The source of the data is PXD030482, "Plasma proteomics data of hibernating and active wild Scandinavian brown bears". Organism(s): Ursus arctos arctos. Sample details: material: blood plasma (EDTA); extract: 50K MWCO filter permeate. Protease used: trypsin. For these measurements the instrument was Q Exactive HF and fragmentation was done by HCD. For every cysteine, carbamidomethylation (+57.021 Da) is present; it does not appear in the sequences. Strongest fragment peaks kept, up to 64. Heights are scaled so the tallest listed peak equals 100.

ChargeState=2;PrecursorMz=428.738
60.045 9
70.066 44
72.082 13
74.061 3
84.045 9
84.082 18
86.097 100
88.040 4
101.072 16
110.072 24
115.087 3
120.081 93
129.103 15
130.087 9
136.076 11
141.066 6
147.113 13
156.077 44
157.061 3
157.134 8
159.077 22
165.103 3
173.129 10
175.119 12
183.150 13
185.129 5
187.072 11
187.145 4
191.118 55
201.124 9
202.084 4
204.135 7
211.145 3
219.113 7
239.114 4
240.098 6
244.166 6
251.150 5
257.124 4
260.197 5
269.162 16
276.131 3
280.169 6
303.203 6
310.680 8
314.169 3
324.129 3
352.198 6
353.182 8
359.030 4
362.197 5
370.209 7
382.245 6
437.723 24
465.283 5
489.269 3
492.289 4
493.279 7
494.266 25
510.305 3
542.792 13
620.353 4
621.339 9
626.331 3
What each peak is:
84.045,Q-NH3 immonium
86.097,L/I immonium
101.072,Q immonium
110.072,H immonium
120.081,F immonium
156.077,y1
191.118,a2
219.113,b2
251.150,y2-H2O
257.124,internal-QQ
269.162,y2
370.209,internal-QQL
382.245,y3
493.279,y4-NH3
510.305,y4
621.339,y5-NH3
Sequences that fit:
- AFQQLLH: likely, 80%
Precursor neutral mass: 855.461 Da